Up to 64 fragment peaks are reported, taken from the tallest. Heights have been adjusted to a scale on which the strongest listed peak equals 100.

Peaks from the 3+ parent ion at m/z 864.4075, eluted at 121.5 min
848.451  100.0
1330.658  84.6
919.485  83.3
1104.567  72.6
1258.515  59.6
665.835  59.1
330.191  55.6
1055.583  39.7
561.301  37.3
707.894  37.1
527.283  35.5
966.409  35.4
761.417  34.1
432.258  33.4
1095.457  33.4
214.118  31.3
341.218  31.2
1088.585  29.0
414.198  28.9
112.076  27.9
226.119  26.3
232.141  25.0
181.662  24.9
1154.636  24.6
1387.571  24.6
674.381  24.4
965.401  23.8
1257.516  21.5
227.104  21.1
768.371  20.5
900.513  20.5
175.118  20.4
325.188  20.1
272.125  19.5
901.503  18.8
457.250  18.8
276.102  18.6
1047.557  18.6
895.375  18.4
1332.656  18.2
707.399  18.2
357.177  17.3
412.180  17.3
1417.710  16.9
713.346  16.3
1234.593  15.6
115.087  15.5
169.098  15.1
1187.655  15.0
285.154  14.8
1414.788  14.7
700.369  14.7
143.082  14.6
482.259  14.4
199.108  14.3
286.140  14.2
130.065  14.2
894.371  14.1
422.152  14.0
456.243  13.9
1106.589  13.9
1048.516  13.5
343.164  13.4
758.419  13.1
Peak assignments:
ion	m/z
y1+ +R	175.118
y2+ +G	232.141
y4+ +SI	432.258
y5+ +E	561.301
y6+ +L	674.381
y7+ +S	761.417
y8+ +S	848.451
y9+ +A	919.485
y10+ +Q	1047.557
y11+ +G	1104.567
y13+ +PE	1330.658
y13++	665.835
y14+ +S	1417.710
b2+ +AA	143.082
b3+ +A	214.118
b4+ +A	285.154
b5+ +E	414.198
b6+ +L	527.283
b8+ +AD	713.346
a2+	115.087
internal-PE-CO	199.108
internal-PE	227.104
internal-AAE	272.125
internal-M[+15.9949]Q	276.102
internal-AAAE	343.164
internal-PEGQ	412.180
Peptide: AAAAELADWM[+15.9949]QSPEGQASSLESIGR
Match probability: 99%
Formula: C108H171N31O41S
Precursor error: +1.4 ppm
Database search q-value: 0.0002
Protein's organism: Mycobacterium tuberculosis
Neutral mass: 2590.201 Da
Residues the ladder does not order: A7-D8, W9-Q11, P13-E14, S22-I23

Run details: Material from Mycobacterium tuberculosis H37Rv was analysed. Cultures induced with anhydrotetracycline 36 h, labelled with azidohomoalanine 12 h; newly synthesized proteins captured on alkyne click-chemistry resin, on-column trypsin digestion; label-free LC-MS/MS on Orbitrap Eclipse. Protease: trypsin. Spectrometer: Orbitrap Eclipse.